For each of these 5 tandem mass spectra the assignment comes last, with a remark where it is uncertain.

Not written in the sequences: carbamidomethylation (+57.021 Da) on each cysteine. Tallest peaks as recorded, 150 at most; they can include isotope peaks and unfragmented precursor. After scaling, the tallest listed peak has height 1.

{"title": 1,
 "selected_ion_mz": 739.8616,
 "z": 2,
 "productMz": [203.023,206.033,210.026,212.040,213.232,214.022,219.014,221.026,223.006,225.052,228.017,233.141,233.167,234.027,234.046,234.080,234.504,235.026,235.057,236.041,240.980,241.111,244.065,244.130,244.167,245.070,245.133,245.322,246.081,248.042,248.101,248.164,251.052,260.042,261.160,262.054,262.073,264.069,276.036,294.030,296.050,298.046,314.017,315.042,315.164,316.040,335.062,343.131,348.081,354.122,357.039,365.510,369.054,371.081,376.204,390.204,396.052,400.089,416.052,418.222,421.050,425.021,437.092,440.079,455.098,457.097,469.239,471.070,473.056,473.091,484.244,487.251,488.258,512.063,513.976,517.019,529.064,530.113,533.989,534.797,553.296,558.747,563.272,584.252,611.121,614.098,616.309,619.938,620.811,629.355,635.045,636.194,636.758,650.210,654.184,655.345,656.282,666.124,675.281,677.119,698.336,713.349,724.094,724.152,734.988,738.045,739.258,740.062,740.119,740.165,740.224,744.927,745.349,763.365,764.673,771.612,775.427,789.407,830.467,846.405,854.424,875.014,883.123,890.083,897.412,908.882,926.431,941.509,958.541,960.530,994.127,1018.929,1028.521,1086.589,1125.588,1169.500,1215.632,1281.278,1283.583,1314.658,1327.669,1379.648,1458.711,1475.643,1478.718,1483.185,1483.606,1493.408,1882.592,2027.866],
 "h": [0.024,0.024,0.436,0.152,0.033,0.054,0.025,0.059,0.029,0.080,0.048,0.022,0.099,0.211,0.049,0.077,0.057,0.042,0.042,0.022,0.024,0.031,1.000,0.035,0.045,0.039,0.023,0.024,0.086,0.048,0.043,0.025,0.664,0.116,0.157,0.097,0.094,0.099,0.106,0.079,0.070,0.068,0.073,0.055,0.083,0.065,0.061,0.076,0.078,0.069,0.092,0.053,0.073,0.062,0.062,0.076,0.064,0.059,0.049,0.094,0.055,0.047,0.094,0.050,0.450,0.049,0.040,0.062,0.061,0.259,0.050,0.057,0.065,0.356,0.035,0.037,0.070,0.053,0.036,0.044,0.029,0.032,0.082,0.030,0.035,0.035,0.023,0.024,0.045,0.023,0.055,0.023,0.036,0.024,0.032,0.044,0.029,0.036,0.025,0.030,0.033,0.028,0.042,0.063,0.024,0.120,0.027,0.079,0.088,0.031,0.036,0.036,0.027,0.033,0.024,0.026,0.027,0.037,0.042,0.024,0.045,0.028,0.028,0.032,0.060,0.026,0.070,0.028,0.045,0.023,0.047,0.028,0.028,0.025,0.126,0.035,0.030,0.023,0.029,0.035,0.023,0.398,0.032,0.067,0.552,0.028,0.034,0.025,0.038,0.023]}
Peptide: VPLNEYEFPENK (confidence 90%)
Fragment annotation: {"244.130": "y(2)-NH3", "261.160": "y(2)", "390.204": "y(3)", "469.239": "y(4)-H2O", "487.251": "y(4)", "553.296": "b(5)", "616.309": "y(5)-H2O", "745.349": "y(6)-H2O", "763.365": "y(6)", "926.431": "y(7)", "1169.500": "y(9)", "1379.648": "y(11)", "1478.718": "precursor"}

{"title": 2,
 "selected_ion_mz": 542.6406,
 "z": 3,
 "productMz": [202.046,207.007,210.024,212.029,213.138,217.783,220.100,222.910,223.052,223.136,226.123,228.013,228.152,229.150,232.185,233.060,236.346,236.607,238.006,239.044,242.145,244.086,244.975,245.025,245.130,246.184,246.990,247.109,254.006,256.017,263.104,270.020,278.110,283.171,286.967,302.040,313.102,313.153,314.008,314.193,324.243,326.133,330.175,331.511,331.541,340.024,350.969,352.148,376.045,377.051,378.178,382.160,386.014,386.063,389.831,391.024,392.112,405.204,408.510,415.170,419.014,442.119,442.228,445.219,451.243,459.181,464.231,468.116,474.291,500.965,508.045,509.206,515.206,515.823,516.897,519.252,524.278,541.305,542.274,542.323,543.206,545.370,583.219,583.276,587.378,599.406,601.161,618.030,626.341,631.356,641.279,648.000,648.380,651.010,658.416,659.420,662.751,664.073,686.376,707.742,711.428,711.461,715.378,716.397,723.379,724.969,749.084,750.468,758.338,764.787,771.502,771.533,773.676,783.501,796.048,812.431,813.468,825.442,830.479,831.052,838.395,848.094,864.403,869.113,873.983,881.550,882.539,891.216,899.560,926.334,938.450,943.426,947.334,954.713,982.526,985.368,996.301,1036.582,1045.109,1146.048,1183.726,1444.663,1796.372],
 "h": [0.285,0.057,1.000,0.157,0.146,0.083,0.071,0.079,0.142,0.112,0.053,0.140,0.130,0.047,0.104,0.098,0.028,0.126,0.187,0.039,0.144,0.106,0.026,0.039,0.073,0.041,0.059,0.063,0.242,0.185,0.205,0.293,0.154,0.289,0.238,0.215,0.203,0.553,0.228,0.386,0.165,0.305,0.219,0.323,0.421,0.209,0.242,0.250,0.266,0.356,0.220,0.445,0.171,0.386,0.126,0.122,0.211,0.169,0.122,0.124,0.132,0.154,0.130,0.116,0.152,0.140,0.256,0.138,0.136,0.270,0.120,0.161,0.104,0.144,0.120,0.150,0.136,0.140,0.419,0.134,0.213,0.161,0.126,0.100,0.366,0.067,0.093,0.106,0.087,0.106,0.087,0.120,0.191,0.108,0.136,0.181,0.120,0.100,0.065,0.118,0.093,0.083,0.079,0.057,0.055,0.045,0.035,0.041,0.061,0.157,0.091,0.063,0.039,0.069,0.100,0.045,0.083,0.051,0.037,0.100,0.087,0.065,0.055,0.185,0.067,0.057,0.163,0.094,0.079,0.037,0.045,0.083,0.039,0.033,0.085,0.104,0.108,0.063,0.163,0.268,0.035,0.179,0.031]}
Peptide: DVEVNGLQIALDLVK (confidence 90%)
Fragment annotation: {"246.184": "y(2)", "326.133": "b(3)-H2O", "474.291": "y(4)", "587.378": "y(5)", "658.416": "y(6)", "771.502": "y(7)", "838.395": "b(8)-NH3", "881.550": "y(8)-H2O", "882.539": "y(8)-NH3", "899.560": "y(8)", "1183.726": "y(11)"}

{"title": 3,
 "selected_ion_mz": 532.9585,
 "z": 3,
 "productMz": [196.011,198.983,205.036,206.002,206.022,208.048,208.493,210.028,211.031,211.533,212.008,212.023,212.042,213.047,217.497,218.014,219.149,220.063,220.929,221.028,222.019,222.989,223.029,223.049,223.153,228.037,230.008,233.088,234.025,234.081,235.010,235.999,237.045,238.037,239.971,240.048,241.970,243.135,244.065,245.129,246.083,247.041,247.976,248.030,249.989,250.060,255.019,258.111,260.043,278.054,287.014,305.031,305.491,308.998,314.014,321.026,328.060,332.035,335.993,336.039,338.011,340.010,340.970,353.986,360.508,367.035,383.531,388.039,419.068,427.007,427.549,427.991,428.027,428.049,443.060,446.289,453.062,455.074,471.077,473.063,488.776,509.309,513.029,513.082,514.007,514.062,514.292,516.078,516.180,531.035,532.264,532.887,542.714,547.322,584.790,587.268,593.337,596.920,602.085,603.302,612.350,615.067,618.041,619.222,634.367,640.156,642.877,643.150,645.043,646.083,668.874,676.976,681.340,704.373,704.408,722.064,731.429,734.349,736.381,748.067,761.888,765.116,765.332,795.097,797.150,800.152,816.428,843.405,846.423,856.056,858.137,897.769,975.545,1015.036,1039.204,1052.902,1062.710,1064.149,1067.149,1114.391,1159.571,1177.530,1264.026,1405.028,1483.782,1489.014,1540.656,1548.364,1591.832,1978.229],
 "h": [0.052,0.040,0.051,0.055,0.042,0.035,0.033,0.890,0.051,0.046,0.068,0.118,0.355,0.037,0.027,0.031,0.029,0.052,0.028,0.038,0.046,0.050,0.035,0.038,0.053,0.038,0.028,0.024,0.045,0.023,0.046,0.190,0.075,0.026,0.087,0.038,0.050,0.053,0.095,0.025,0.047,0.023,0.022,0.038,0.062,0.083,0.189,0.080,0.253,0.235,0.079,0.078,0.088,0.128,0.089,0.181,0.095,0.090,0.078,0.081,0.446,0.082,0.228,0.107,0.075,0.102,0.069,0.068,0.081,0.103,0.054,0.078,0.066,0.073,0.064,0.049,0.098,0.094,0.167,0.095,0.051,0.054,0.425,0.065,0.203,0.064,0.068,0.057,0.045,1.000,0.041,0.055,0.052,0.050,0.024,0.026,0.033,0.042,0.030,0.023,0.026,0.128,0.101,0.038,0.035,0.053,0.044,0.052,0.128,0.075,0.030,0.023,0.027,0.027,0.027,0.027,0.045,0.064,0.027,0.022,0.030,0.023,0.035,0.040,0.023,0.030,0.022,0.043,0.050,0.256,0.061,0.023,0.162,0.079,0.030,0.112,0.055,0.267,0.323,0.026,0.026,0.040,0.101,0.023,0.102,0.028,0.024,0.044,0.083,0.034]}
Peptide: IEELHPFPFAQLR (confidence 80%) / something unlisted (confidence 20%)
Fragment annotation: {"243.135": "b(2)", "634.367": "y(5)", "668.874": "y(11)-H2O++", "731.429": "y(6)", "975.545": "y(8)", "1483.782": "y(12)"}

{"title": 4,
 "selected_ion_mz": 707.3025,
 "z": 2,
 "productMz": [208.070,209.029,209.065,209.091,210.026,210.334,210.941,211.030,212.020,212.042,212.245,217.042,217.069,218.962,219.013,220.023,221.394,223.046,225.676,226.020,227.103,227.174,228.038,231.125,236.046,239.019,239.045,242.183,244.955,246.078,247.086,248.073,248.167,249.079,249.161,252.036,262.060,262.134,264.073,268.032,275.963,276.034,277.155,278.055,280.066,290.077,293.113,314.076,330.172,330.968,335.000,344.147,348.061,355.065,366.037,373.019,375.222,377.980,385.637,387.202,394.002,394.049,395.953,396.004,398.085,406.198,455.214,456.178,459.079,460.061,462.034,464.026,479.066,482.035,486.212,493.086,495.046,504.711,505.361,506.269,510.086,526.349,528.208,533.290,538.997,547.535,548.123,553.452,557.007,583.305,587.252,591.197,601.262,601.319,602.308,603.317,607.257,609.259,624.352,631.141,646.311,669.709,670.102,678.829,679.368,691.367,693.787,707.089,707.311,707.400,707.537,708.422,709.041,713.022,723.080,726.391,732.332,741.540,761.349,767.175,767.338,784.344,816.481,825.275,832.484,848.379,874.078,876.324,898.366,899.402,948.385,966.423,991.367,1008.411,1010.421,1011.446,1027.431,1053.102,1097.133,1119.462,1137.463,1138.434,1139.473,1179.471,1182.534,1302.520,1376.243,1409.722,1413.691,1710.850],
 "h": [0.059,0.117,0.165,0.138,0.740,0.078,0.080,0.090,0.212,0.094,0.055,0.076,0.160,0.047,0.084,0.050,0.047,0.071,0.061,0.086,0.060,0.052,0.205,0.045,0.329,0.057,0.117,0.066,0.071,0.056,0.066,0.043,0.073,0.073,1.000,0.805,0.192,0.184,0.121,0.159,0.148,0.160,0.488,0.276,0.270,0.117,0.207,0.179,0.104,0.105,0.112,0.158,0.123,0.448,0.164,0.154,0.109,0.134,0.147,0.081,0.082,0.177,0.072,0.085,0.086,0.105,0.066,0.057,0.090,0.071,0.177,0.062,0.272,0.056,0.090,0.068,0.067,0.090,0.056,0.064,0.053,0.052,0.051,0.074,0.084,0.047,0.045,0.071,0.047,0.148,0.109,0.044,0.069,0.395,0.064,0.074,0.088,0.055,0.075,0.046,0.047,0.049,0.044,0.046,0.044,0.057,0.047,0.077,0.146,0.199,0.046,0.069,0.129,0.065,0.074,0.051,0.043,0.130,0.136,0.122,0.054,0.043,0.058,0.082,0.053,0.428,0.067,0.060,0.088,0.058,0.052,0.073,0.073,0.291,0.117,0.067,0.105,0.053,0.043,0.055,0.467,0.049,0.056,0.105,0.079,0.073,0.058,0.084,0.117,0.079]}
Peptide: LYECSCPEIDK (confidence 99%)
Fragment annotation: {"249.161": "a(2)", "277.155": "b(2)", "375.222": "y(3)", "406.198": "b(3)", "455.214": "internal-PEID", "504.711": "y(8)++", "583.305": "y(5)-H2O", "601.319": "y(5)", "761.349": "y(6)", "848.379": "y(7)", "1008.411": "y(8)", "1137.463": "y(9)"}

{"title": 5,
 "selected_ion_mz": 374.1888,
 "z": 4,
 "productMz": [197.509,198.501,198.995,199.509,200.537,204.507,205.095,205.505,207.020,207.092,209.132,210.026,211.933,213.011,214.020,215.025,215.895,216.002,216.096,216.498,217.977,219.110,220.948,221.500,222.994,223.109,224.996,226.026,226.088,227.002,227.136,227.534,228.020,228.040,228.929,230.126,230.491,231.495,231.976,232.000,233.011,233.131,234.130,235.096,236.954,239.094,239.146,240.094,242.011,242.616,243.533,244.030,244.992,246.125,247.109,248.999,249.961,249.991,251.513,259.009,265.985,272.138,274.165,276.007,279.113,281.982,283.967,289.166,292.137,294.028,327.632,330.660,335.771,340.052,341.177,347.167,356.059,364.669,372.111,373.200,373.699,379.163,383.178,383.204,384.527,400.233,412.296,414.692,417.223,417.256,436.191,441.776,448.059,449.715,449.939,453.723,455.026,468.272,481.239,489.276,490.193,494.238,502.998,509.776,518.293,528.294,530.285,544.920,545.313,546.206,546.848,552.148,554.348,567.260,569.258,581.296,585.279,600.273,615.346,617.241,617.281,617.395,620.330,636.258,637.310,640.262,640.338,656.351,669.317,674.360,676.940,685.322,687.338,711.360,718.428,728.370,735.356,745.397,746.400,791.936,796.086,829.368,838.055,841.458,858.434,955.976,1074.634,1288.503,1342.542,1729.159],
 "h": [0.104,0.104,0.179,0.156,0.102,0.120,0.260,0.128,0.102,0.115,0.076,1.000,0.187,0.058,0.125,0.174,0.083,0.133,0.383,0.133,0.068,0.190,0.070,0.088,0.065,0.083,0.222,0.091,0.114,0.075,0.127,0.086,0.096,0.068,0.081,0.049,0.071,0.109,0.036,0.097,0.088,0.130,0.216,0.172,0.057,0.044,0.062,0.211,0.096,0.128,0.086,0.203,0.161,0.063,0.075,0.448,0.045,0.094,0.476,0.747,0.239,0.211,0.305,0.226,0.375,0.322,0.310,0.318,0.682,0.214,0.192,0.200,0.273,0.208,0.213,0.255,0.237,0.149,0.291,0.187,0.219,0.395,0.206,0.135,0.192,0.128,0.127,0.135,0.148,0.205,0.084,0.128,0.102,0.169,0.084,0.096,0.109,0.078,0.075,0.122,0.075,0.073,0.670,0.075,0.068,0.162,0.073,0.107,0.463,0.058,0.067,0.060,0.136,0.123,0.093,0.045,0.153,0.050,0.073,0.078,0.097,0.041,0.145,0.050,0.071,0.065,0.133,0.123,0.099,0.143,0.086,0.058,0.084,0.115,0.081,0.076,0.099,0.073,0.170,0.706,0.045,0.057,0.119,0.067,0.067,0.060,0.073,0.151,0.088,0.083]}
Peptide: SQYEQLAEQNRK (confidence 90%)
Fragment annotation: {"209.132": "y(3)++", "216.096": "b(2)", "379.163": "b(3)", "400.233": "y(3)-NH3", "417.256": "y(3)", "490.193": "b(4)-H2O", "528.294": "y(4)-NH3", "545.313": "y(4)", "636.258": "b(5)", "656.351": "y(5)-H2O", "674.360": "y(5)", "728.370": "y(6)-NH3", "745.397": "y(6)", "841.458": "y(7)-NH3"}

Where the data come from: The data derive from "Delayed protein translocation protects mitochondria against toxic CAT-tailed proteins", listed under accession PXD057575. Species of origin: Saccharomyces cerevisiae. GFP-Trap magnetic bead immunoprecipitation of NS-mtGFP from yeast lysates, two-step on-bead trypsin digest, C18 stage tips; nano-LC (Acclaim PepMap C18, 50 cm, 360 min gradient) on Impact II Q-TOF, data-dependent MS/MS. Enzyme: trypsin. Source instrument: impact II. Where isotope peaks gave a fragment's charge, it was converted to its singly charged m/z.